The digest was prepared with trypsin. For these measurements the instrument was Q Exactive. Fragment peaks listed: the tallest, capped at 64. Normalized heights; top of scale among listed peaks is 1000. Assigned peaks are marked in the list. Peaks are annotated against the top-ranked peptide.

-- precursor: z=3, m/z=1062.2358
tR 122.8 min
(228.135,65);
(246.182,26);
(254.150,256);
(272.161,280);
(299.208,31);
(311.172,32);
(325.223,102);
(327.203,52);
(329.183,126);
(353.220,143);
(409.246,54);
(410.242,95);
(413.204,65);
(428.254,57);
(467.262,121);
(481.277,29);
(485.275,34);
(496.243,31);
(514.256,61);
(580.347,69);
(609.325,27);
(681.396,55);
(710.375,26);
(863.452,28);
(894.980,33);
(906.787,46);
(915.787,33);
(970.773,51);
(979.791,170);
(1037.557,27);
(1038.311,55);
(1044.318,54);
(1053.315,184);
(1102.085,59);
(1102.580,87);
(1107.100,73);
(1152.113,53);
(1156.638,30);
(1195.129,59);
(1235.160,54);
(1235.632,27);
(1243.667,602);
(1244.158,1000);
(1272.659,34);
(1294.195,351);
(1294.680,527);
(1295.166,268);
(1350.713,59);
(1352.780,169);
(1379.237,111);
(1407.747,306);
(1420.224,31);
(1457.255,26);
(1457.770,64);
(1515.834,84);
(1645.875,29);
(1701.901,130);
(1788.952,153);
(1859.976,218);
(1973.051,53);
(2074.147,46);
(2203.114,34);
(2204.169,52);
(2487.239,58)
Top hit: no confident match
Precursor neutral mass: 3183.686 Da